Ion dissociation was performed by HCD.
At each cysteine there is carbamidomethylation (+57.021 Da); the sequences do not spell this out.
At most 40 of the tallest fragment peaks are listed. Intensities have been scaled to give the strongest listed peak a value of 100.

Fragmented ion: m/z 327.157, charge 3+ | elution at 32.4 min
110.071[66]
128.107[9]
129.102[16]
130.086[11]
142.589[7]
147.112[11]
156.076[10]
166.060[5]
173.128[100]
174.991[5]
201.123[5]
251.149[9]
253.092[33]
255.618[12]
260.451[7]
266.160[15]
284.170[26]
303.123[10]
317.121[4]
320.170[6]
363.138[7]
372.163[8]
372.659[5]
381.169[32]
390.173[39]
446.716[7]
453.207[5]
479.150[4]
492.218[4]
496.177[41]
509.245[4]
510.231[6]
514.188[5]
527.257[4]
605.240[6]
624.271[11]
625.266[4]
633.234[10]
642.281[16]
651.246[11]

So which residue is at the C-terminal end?
Lysine [K].

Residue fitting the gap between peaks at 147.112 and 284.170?
That is a gap of 137.058, so it matches histidine (H) (residue mass 137.059).

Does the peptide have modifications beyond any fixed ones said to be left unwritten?
No modifications to list.

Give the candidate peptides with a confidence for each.
- SIHDQDHK - very high

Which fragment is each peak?
- imm(H), 110.071
- y1-H2O+, 129.102
- y1-NH3+, 130.086
- y2++, 142.589
- y1+, 147.112
- a2+, 173.128
- b2+, 201.123
- internal IH, 251.149
- internal HD, 253.092
- y4-NH3++, 255.618
- y6+++, 260.451
- y2-H2O+, 266.160
- y2+, 284.170
- b3-H2O+, 320.170
- y6-H2O++, 381.169
- y6++, 390.173
- y7++, 446.716
- b4+, 453.207
- internal HDQD, 496.177
- y4-H2O+, 509.245
- y4-NH3+, 510.231
- y4+, 527.257
- y5-H2O+, 624.271
- y5+, 642.281